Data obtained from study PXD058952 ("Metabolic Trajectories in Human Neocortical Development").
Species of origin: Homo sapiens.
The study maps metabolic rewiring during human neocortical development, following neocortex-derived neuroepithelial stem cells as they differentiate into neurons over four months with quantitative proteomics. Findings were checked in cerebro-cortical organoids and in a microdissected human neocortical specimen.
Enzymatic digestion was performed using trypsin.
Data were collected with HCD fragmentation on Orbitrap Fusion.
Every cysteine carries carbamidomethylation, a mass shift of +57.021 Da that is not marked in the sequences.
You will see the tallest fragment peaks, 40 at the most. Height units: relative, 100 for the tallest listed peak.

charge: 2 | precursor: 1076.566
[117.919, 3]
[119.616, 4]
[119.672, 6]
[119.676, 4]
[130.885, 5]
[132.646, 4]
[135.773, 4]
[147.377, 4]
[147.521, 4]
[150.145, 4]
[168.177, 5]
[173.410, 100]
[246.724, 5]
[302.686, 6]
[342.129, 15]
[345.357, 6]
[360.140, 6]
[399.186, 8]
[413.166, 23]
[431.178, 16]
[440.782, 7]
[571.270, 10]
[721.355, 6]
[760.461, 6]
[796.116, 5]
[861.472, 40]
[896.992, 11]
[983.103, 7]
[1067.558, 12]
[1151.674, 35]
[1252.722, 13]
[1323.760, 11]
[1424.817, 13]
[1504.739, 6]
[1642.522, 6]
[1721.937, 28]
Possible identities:
- (+42.01)-SETAPAETATPAPVEKSPAKK	0.90
PTMs: acetylation on the N-terminus
Bond coverage: 6 of 20
Stretches of unproven order: S1-T3, P5-E7, P11-K21
Interpreted peaks: 861.47 = y17++, 1151.67 = y11, 1721.94 = y17, 413.17 = b4-H2O, 431.18 = b4, 342.13 = b3-H2O, 1252.72 = y12, 1424.82 = y14, 1067.56 = p-H2O++, 1323.76 = y13, 896.99 = y18++, 571.27 = internal PAETAT, 399.19 = internal ETAP, 360.14 = b3